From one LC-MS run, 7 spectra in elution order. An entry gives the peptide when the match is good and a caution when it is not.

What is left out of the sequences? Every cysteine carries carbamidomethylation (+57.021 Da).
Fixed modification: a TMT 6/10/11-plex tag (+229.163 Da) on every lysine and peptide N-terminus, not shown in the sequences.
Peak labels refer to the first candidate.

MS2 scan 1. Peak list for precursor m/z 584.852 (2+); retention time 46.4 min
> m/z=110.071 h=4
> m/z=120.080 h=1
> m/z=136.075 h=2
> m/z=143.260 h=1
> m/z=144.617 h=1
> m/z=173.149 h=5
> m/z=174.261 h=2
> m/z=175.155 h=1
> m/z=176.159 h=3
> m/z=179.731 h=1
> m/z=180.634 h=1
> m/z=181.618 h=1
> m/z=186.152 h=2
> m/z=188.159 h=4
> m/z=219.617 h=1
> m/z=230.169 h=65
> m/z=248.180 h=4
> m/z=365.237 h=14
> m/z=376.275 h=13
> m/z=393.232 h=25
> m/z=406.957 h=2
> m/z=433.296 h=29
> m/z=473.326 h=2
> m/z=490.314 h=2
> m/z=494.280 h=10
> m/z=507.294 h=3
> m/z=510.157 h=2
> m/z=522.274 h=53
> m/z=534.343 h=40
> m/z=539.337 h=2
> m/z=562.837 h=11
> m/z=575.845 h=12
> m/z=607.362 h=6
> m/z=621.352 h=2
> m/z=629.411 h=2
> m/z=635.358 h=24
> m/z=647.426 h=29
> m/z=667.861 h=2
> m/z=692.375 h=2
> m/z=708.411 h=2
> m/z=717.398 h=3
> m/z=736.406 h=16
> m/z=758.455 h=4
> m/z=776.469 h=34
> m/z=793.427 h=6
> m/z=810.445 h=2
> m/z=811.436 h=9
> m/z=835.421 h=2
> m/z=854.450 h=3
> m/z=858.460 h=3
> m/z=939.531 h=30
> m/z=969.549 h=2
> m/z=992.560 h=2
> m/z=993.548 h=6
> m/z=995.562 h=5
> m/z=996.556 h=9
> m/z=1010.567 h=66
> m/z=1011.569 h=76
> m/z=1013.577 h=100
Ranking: no confident match

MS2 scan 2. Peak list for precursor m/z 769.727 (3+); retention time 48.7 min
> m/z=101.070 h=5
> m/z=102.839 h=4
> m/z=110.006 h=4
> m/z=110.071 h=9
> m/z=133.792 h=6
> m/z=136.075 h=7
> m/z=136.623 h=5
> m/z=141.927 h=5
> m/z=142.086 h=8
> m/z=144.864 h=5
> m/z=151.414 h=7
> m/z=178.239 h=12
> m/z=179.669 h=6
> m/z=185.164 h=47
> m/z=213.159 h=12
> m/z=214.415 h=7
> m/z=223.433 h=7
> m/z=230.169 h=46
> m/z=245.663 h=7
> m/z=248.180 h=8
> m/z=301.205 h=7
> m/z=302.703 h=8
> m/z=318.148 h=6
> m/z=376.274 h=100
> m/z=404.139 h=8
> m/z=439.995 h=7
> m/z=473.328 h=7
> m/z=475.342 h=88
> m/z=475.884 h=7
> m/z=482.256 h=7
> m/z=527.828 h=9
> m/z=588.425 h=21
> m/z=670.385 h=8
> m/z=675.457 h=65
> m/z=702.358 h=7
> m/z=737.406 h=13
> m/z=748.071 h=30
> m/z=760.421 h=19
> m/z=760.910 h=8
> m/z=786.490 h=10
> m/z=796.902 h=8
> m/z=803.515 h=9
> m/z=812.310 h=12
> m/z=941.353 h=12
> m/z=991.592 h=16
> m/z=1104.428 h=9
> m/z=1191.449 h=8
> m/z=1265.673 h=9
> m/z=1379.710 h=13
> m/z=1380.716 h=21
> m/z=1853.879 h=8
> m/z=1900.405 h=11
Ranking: no reliable match

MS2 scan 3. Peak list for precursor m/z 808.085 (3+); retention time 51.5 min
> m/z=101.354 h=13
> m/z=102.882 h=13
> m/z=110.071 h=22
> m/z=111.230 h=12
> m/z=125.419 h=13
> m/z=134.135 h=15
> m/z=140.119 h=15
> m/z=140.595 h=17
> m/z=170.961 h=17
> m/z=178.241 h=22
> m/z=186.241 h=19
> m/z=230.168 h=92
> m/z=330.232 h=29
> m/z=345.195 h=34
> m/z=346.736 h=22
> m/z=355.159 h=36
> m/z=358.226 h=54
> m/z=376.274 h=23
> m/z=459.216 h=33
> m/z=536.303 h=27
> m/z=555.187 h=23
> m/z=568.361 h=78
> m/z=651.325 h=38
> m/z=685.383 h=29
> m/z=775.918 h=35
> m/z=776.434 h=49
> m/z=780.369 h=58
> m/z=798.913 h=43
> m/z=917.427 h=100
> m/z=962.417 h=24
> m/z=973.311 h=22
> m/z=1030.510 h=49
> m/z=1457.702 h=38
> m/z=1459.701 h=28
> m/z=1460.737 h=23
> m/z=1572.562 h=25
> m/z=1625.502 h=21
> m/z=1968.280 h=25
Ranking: unassigned

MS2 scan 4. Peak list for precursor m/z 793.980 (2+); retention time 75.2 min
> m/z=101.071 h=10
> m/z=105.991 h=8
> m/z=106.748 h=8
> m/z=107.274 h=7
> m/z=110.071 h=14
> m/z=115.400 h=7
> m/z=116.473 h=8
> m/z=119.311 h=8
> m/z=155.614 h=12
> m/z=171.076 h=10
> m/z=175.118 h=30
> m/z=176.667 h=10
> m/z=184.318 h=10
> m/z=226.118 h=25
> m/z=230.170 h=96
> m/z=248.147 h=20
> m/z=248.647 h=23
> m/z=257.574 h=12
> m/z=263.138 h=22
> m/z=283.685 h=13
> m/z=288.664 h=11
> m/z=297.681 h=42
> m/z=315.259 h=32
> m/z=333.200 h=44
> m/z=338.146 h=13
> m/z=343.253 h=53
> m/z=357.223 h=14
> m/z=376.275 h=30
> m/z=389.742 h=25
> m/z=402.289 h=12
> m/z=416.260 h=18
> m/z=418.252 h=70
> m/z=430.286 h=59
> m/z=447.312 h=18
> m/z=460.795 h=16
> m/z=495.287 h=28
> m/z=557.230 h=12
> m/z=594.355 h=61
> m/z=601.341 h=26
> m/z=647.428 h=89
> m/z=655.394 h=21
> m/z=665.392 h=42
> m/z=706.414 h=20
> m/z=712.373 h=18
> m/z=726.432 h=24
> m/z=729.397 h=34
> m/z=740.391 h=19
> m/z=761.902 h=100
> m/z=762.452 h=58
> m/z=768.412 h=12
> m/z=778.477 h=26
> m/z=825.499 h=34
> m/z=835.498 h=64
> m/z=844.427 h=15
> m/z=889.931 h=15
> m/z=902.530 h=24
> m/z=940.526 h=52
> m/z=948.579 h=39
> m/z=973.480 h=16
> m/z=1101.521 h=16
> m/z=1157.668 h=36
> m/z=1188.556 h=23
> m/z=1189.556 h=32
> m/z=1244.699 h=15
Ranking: none found

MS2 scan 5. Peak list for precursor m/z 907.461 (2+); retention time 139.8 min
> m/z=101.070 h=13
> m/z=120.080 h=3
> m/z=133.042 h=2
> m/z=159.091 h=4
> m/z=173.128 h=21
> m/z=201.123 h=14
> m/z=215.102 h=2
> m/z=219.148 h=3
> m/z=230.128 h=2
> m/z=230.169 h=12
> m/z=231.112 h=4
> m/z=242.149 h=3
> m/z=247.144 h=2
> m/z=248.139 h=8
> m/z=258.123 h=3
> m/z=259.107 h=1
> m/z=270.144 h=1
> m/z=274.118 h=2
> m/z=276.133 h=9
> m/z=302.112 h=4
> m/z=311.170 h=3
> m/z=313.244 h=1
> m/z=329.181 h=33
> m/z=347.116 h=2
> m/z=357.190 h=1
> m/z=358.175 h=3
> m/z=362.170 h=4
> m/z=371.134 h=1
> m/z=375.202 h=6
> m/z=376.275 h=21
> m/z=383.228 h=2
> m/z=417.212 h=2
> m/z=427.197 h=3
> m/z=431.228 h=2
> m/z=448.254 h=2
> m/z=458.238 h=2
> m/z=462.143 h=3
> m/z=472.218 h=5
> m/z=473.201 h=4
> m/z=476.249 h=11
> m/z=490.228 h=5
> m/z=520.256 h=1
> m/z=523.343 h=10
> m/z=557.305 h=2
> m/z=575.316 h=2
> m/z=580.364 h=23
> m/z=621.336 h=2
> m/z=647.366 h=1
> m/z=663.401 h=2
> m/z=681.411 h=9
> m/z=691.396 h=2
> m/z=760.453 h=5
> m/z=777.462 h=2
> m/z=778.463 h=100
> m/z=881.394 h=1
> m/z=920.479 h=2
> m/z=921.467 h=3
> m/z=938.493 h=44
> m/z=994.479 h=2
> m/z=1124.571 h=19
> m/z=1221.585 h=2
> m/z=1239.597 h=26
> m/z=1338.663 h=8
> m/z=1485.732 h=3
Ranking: no confident match

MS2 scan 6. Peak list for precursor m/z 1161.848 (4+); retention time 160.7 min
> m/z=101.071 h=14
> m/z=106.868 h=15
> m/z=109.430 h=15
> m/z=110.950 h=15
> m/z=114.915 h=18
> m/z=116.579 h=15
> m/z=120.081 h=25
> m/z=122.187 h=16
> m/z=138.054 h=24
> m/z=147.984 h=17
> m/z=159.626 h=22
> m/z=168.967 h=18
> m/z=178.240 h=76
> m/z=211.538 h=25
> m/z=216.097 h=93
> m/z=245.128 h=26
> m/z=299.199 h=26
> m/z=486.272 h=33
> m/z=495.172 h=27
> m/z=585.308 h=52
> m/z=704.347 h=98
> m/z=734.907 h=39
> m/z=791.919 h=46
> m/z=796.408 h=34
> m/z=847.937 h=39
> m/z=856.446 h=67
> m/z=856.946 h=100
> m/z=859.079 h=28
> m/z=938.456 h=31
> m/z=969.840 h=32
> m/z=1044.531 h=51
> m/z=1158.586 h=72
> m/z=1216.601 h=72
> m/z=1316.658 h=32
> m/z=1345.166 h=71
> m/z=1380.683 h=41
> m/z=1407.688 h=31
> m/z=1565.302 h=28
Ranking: unidentified

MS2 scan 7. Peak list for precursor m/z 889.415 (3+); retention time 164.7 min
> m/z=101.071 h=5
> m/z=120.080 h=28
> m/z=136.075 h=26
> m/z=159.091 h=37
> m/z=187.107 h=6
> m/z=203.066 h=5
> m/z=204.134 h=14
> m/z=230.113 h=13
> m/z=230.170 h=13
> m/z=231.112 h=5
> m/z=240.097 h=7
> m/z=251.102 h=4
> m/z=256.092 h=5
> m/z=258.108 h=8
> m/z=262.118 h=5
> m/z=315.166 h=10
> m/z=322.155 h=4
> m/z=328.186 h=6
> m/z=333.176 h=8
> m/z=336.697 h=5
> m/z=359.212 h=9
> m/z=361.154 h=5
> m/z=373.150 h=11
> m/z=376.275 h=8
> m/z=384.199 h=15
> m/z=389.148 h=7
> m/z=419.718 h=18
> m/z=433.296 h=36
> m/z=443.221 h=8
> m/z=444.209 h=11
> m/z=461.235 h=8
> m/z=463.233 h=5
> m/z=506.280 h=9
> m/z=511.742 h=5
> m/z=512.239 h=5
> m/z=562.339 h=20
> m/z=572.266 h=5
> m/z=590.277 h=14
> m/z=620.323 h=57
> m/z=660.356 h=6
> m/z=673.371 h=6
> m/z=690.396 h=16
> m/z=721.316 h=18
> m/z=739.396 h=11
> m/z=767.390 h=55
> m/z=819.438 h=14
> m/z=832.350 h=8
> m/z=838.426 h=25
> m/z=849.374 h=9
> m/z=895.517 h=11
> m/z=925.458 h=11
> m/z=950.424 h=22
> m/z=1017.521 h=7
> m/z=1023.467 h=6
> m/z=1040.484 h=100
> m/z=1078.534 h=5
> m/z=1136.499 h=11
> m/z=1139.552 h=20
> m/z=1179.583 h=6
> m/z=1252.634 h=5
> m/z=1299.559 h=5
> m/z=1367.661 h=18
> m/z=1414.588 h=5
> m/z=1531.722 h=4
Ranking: not identified

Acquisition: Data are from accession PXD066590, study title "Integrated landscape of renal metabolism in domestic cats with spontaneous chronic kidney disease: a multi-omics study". The sample originates from Felis catus. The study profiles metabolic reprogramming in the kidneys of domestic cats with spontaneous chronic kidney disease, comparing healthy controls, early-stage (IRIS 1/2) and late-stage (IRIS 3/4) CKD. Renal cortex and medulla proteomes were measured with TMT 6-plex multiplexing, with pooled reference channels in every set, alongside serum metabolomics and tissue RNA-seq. Tissue bead-beaten in RIPA, spiked with beta-lactoglobulin, reduced, alkylated, acetone precipitated, trypsin/Lys-C digested, TMT 6-plex labelled, pooled, RP and SCX cleaned; nanoLC-MS/MS on Orbitrap Fusion Lumos, three injections per TMT set. The digest was prepared with trypsin. The experiment used Orbitrap Fusion Lumos as its mass spectrometer.